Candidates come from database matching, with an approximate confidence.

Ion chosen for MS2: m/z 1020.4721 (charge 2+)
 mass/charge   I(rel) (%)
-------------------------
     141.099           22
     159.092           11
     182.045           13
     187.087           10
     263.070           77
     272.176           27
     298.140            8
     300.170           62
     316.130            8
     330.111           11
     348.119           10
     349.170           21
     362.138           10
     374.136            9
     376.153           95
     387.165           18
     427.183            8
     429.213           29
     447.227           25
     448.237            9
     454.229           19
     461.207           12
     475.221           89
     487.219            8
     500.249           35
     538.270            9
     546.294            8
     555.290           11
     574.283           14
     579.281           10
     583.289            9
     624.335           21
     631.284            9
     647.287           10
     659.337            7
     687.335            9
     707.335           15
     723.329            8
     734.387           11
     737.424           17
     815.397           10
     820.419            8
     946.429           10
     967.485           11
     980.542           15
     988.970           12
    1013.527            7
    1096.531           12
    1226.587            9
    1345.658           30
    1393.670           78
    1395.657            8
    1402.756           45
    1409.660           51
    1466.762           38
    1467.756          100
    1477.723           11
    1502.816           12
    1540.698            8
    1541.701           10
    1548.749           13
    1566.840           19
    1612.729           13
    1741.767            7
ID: LWEAM[+15.9949]PAEEFIQMVSDK (99%)
Modified residues: oxidation on M5; Elemental formula: C91H138N20O29S2; Theoretical neutral mass: 2038.9380 Da; Explained intensity: 32%
Assignments:
- 349.170: y3
- 448.237: y4
- 579.281: y5
- 707.335: y6
- 820.419: y7
- 967.485: y8
- 1096.531: y9
- 1393.670: y12
- 1540.698: y13
- 300.170: b2
- 429.213: b3
- 500.249: b4
- 647.287: b5
- 583.289: b5-CH4SO
- 272.176: a2
- 298.140: internal-PAE
- 316.130: internal-AM[+15.9949]P
- 330.111: internal-EAM[+15.9949]-H2O
- 348.119: internal-EAM[+15.9949]
- 387.165: internal-WEA
- 427.183: internal-PAEE
- 687.335: internal-PAEEFI
- 159.092: imm. W
- 1541.701: y13 isotope

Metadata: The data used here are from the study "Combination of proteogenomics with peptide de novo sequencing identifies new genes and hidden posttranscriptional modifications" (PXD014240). Organism: Sordaria macrospora. Conditions of this sample: strain: R19027 (wild type); genotype: wild type; genome: PRJNA391581; material: mycelium; time: 7 days; medium: BMM liquid medium; method: trypsin digestion, pH 8. The protein sample was treated with trypsin for digestion.